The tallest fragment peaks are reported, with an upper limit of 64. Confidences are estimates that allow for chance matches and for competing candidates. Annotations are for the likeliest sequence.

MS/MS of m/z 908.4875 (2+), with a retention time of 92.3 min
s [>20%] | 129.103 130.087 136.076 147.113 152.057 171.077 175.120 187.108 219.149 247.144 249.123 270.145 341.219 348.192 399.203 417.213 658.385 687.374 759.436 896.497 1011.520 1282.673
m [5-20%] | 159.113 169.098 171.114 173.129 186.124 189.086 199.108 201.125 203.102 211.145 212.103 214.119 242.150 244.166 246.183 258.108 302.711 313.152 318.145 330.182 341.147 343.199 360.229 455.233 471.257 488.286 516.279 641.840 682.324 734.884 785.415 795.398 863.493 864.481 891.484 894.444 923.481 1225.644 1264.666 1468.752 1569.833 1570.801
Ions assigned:
| m/z | ion |
|---|---|
| 147.11 | y_1 |
| 246.18 | y_2 |
| 360.23 | y_3 |
| 488.29 | y_4 |
| 658.39 | y_6 |
| 759.44 | y_7 |
| 896.50 | y_8 |
| 1011.52 | y_9 |
| 1225.64 | y_11 |
| 1282.67 | y_12 |
| 641.84 | y_12 2+ |
| 1468.75 | y_14 |
| 734.88 | y_14 2+ |
| 1569.83 | y_15 |
| 785.42 | y_15 2+ |
| 247.14 | b_2 |
| 348.19 | b_3 |
| 1570.80 | b_15 |
| 129.10 | y_1-H2O |
| 130.09 | y_1-NH3 |
| 343.20 | y_3-NH3 |
| 471.26 | y_4-NH3 |
| 1264.67 | y_12-H2O |
| 330.18 | b_3-H2O |
| 417.21 | b_4-H2O |
| 516.28 | b_5-H2O |
| 219.15 | a_2 |
| 159.11 | SV-CO internal |
| 169.10 | SV-H2O internal |
| 171.08 | TS-H2O internal |
| 171.11 | GI internal |
| 186.12 | NV-CO internal |
| 187.11 | SV internal |
| 189.09 | TS internal |
| 214.12 | NV internal |
| 242.15 | IQ internal |
| 249.12 | FT internal |
Likeliest peptide: VFTSVGTLDHTGIQNVK
Estimated probability: 99%
Runners-up: nothing close
Monoisotopic mass: 1814.9527 Da; Precursor error: +4.3 ppm; Explained intensity: 64%

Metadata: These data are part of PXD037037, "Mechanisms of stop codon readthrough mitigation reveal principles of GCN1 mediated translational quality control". Species listed for the study: Caenorhabditis elegans and Homo sapiens. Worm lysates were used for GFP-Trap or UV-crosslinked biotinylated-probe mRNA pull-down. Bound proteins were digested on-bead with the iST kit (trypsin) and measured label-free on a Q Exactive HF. Protease used: trypsin. The instrument was Q Exactive HF, and the fragmentation method was HCD.